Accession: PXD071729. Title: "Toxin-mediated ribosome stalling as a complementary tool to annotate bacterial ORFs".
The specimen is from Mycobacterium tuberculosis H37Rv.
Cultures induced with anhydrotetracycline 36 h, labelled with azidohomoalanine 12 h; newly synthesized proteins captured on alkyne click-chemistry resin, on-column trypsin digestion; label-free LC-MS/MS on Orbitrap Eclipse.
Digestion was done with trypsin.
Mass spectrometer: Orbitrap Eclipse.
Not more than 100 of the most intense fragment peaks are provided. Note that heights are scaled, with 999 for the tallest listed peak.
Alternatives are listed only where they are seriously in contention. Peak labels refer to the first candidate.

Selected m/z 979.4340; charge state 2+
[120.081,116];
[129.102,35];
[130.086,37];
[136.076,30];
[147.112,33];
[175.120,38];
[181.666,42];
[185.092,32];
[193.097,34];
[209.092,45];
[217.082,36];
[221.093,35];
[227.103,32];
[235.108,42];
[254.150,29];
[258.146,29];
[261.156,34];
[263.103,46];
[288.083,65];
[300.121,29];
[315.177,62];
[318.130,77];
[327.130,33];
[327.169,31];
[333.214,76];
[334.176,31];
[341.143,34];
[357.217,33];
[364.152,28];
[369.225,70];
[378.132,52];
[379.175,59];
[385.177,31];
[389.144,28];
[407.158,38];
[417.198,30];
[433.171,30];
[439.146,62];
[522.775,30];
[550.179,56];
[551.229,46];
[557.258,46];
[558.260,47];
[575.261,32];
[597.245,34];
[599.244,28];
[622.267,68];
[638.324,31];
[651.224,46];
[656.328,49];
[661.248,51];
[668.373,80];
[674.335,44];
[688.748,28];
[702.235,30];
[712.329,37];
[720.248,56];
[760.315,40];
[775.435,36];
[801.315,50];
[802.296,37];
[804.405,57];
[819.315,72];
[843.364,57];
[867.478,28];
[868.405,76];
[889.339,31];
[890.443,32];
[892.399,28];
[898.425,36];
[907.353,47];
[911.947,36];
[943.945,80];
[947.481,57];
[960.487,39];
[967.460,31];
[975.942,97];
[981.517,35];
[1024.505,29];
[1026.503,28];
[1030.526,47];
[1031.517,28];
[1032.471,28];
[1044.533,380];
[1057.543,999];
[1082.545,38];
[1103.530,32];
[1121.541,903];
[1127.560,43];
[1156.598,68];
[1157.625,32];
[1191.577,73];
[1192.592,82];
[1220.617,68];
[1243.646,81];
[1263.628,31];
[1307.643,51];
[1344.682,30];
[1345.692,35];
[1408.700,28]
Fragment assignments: y1 = 175.120, y3 = 379.175, y5 = 551.229, y6 = 622.267, y8 = 868.405, y9 = 967.460, y10 = 1024.505, y11 = 1121.541, y12 = 1220.617, y13 = 1307.643, y14 = 1408.700, b3 = 288.083, b5 = 550.179, b6 = 651.224, y3-CH4SO = 315.177, y8-CH4SO = 804.405, y11-CH4SO = 1057.543, y11-H2O = 1103.530, y13-CH4SO = 1243.646, b7-H2O = 720.248, b8-H2O = 819.315, int VPG = 254.150, int FDT = 364.152, int DDF = 378.132, imm(F) = 120.081
Rank 1: GDDFDTSVPGVFVAGDM[+15.9949]GR
Match confidence: firm
Runners-up: -
Modified residues: oxidation on M17
Elemental formula: C83H124N22O31S
Monoisotopic mass: 1956.8524 Da
Precursor error: +0.6 ppm
Share of listed intensity explained: 48%
Bond coverage: 12 of 18
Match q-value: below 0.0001
Protein: Glutamate synthase [NADPH] small chain (gltD, P9WN19)
Location: 429-447
Protein's organism: Mycobacterium tuberculosis
Another precursor seems to contribute: TTDVTGVVTLPEGTEM[+15.9949]VM[+15.9949]PGDNTNISVK [z=3] - y1 = 147.112, b3 = 318.130, y3 = 333.214, b4 = 417.198, b7 = 674.335, y7 = 775.435, y9 = 947.481, y10 = 1044.533, y11 = 1191.577